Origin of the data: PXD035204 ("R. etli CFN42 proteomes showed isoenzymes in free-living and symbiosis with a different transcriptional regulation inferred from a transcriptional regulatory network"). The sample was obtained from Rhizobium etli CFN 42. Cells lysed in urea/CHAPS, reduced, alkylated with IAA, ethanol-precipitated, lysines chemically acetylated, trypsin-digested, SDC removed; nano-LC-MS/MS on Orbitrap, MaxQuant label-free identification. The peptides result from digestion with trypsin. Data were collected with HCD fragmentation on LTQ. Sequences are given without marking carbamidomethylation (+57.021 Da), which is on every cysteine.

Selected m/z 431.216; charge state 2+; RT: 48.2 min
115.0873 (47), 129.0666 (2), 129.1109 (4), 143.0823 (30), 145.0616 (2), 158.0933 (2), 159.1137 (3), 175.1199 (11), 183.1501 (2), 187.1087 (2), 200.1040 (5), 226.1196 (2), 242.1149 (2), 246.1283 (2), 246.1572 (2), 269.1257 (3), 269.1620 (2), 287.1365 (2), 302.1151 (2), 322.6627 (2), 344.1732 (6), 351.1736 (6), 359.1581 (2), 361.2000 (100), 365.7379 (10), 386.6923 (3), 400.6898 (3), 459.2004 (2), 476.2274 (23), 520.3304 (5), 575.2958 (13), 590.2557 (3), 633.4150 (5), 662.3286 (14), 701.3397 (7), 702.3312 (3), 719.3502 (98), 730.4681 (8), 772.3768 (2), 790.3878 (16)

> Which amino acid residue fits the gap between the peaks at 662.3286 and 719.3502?
The interval measures 57.0216 and matches glycine (G), residue mass 57.0215.

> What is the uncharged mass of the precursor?
Mass (neutral) 860.417 Da, computed as (m/z − 1.00728) × 2.

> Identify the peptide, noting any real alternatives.
AAGSVDWR
How sure: 0.99

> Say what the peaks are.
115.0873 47 a2
129.0666 2 internal AG
129.1109 4 ?
143.0823 30 b2
145.0616 2 internal GS
158.0933 2 y1-NH3
159.1137 3 internal SV-CO
175.1199 11 y1
183.1501 2 ?
187.1087 2 internal SV
200.1040 5 b3
226.1196 2 ?
242.1149 2 ?
246.1283 2 ?
246.1572 2 ?
269.1257 3 b4-H2O
269.1620 2 ?
287.1365 2 b4
302.1151 2 internal DW
322.6627 2 y5-H2O++
344.1732 6 y2-NH3
351.1736 6 y6-H2O++
359.1581 2 internal GSVD
361.2000 100 y2
365.7379 10 ?
386.6923 3 y7-H2O++
400.6898 3 ?
459.2004 2 y3-NH3
476.2274 23 y3
520.3304 5 ?
575.2958 13 y4
590.2557 3 ?
633.4150 5 ?
662.3286 14 y5
701.3397 7 y6-H2O
702.3312 3 ?
719.3502 98 y6
730.4681 8 ?
772.3768 2 y7-H2O
790.3878 16 y7

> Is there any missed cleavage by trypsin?
Zero missed sites.

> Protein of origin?
Hypothetical conserved protein (RHE_CH02902, Q2K666), residues 224 to 231.

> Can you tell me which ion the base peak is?
The peak at m/z 361.2000 is the ion y2, which here means the last 2 residues (WR), charge 1+.